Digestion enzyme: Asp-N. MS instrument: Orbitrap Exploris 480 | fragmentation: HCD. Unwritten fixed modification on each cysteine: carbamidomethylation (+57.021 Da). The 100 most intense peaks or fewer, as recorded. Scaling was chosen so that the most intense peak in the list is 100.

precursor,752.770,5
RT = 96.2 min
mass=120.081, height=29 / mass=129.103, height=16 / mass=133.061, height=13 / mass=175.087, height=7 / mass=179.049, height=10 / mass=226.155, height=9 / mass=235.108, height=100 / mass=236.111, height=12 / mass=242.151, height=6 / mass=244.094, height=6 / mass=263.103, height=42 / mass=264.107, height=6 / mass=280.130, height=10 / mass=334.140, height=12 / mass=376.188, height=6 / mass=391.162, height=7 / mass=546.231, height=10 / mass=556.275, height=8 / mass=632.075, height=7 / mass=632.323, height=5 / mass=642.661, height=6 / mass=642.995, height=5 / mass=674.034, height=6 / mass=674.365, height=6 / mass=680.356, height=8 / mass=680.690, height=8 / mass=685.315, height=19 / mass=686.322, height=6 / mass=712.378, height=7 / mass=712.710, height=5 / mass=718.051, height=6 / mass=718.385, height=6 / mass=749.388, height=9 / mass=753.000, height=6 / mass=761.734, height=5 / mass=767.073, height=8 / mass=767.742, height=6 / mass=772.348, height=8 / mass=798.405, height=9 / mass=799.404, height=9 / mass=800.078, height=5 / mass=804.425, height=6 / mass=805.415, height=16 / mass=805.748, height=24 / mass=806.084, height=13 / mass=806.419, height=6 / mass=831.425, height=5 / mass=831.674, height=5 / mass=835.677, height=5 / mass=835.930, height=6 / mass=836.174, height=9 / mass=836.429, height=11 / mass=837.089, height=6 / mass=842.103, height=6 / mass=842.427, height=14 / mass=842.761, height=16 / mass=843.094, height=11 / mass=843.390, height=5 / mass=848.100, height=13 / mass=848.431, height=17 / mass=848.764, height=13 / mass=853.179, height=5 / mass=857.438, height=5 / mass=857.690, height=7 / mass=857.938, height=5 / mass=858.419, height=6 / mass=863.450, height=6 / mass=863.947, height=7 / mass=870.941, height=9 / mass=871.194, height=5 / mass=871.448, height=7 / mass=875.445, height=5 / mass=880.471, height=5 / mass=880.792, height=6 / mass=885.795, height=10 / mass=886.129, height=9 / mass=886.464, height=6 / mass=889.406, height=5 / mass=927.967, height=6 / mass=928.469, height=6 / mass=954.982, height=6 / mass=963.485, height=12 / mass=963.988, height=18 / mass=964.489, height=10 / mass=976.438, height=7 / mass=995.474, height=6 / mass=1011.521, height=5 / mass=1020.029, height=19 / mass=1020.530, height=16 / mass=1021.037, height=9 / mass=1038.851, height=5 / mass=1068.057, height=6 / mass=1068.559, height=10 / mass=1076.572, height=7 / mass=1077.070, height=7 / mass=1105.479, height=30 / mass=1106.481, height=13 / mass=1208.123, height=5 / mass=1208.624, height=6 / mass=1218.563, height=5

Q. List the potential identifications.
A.
1) DFASPKGADSELQDFLLAEKQKAQFHAQIHEFN: 99%

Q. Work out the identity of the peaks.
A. {"120.081": "Imm-F", "133.061": "y1+", "226.155": "internal PK", "235.108": "a2+", "236.111": "a2+ 13C", "242.151": "internal LQ", "244.094": "internal QD", "263.103": "b2+", "264.107": "b2+ 13C", "280.130": "y2+", "334.140": "b3+", "376.188": "internal DFL", "391.162": "y3-H2O+", "546.231": "y4+", "556.275": "internal PKGADS", "642.661": "y16+++", "642.995": "y16+++ 13C", "680.356": "y17+++", "680.690": "y17+++ 13C", "718.051": "y18+++", "718.385": "y18+++ 13C", "767.073": "y19+++", "805.415": "y20+++", "805.748": "y20+++ 13C", "806.084": "y20+++ 13C2", "806.419": "y20+++ 13C3", "848.100": "y21+++", "848.431": "y21+++ 13C", "848.764": "y21+++ 13C2", "858.419": "y7+", "863.450": "y14++", "863.947": "y14++ 13C", "885.795": "y22+++", "886.129": "y22+++ 13C", "886.464": "y22+++ 13C2", "889.406": "b9+", "927.967": "y15++", "928.469": "y15++ 13C", "963.485": "y16++", "963.988": "y16++ 13C", "964.489": "y16++ 13C2", "976.438": "b10+", "995.474": "y8+", "1011.521": "y17-NH3++", "1020.029": "y17++", "1020.530": "y17++ 13C", "1021.037": "y17++ 13C2", "1038.851": "y27+++", "1068.057": "y18-NH3++", "1068.559": "y18-NH3++ 13C", "1076.572": "y18++", "1077.070": "y18++ 13C", "1105.479": "b11+", "1106.481": "b11+ 13C", "1218.563": "b12+"}